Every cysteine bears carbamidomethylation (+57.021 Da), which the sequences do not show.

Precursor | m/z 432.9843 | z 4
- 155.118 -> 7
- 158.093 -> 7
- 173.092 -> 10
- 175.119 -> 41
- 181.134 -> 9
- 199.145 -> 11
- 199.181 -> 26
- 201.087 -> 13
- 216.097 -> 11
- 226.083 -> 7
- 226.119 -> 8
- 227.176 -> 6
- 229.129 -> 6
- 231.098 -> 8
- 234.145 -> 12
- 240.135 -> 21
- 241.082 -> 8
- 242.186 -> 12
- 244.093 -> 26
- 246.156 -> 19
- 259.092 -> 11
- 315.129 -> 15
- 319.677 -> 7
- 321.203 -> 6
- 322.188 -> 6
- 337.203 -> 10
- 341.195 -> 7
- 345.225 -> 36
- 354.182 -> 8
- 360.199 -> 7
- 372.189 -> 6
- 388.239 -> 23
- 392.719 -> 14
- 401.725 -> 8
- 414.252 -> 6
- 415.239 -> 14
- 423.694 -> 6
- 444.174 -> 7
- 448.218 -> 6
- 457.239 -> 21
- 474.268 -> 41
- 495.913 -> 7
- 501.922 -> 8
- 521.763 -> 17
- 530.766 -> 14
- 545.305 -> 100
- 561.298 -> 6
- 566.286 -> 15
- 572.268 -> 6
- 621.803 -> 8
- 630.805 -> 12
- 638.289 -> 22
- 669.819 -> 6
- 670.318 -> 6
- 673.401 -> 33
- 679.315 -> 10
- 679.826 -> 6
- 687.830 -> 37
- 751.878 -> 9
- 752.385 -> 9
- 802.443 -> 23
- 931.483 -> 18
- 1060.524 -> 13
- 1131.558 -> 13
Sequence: ILKNEAEEEKAEVAR
Assignment confidence: near certain, 99%
Mods: none; Monoisotopic mass: 1727.9054 Da; Precursor mass error: +1.6 ppm; Bond coverage: 13 of 14; From protein: T-complex protein 1 subunit beta (Q2F6C2); Location: 9-23; Neutral mass: 1727.908 Da
Marked peaks:
ion	m/z
y1-NH3	158.093
internal-EA-CO	173.092
y1	175.119
a2	199.181
internal-EA	201.087
internal-NE-CO	216.097
internal-NE-H2O	226.083
b2	227.176
y2-NH3	229.129
internal-EE-CO	231.098
internal-EE-H2O	241.082
internal-LK	242.186
internal-NE	244.093
y2	246.156
internal-EE	259.092
internal-NEA	315.129
y6^2	337.203
y3	345.225
y9^3	354.182
internal-KNE	372.189
y7-H2O^2	392.719
y7^2	401.725
internal-NEAE	444.174
y4-NH3	457.239
y4	474.268
y9-H2O^2	521.763
y9^2	530.766
y5	545.305
y10^2	566.286
y11-H2O^2	621.803
y11^2	630.805
y6	673.401
y12-NH3^2	679.315
y12^2	687.830
y13^2	751.878
y13^2 M+1	752.385
y7	802.443
y8	931.483
y9	1060.524
y10	1131.558

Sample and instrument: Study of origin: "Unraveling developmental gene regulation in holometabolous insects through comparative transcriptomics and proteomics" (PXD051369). This one is from Bombyx mori. Conditions of this sample: material: whole animal; time: egg, freshly laid (white); stage: egg. Digestion was done with trypsin. These are HCD spectra acquired on Orbitrap Exploris 480.